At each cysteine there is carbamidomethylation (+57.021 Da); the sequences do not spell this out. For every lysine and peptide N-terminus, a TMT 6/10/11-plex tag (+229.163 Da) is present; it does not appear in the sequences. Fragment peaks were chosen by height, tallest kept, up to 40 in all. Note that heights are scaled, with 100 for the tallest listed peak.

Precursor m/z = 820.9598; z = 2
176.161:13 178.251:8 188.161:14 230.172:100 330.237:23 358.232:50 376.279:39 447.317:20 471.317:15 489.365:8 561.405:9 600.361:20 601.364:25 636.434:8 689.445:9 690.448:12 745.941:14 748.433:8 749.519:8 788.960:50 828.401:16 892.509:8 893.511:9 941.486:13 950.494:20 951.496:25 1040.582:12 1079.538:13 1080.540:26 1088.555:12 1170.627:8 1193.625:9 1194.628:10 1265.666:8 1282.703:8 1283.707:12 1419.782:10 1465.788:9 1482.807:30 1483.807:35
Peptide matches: {"M[Oxidation]EEQELFLK": "good"}
Mods: oxidation on M1
Share of listed intensity explained: 22%
Bond coverage: 4 of 8
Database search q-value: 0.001
Taxon: Desulfitobacterium hafniense
Measured neutral mass: 1639.905 Da
Order not fixed by the main ion series: M1-E5
Annotation: {"y1": 376.279, "y2": 489.365, "y3": 636.434, "y4": 749.519, "tag ion": 230.172}

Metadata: Species of origin: Desulfitobacterium hafniense DCB-2. The sample: strain: DCB-2; material: cells; extract: OFF-Gel peptide fraction; fraction: 01. Enzyme: trypsin. Mass spectrometer Orbitrap Fusion Lumos, fragmentation HCD.